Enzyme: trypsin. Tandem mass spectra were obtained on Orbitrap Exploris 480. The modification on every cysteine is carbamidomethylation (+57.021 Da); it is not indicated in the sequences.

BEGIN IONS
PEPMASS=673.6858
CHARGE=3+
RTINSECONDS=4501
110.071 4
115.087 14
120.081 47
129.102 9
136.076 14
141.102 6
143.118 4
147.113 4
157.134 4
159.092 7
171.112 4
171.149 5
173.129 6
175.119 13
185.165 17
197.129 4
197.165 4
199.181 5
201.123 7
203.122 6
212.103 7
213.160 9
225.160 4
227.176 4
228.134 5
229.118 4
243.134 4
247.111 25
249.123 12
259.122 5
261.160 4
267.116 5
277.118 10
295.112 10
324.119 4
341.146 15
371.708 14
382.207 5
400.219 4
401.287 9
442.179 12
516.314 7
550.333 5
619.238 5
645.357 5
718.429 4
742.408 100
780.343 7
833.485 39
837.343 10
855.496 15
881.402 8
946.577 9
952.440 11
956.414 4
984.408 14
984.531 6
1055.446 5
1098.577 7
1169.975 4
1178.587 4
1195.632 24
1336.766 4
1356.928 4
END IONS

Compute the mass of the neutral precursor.
2018.036 Da, obtained as 3 × (m/z − 1.00728).

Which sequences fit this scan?
EFISTVFPNELPEDLLR
Certainty: 99%

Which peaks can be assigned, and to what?
175.12 y1+ | 401.29 y3+ | 516.31 y4+ | 645.36 y5+ | 742.41 y6+ | 371.71 y6++ | 855.50 y7+ | 984.53 y8+ | 1098.58 y9+ | 1195.63 y10+ | 277.12 b2+ | 249.12 a2+ | 173.13 internal IS-CO | 199.18 internal LL-CO | 201.12 internal IS | 212.10 internal PN | 227.18 internal LL | 229.12 internal DL | 243.13 internal EL | 261.16 internal FI | 341.15 internal PNE | 120.08 imm. F

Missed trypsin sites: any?
No, none.

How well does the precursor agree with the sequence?
Expected m/z 673.6860; deviation -0.2 ppm.

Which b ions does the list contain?
b2.